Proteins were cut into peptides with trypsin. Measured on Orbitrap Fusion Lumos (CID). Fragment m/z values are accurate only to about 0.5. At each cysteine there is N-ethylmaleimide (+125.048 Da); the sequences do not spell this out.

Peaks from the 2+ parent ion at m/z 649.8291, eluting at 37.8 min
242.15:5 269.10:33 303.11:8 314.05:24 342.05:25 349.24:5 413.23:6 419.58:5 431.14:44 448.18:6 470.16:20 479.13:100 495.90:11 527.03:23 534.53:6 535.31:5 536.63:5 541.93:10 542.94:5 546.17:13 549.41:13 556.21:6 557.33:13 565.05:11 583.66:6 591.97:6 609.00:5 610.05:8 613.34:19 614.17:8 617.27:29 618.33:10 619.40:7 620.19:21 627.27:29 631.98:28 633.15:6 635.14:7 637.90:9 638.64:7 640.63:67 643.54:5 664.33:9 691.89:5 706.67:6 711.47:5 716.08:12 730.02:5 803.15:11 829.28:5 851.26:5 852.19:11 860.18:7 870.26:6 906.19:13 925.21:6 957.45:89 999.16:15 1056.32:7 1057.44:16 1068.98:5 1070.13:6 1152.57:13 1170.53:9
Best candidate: CIPGSVADQRK 99%
Mods: only the fixed ones | Formula: C54H91N17O18S | Theoretical neutral mass: 1297.6449 Da | Intensity explained: 48% | Bonds covered: 6 of 10 | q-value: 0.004 | Residues the ladder does not order: C1-I2, P3-V6
Matched peaks: {"y2": 303.11, "a2": 314.05, "b2": 342.05, "y3-H2O": 413.23, "y3": 431.14, "y9-H2O 2+": 470.16, "y9 2+": 479.13, "y4": 546.17, "b5-H2O": 565.05, "y5": 617.27, "y5 iso1": 618.33, "parent-H2O 2+": 640.63, "y9": 957.45, "b10": 1152.57}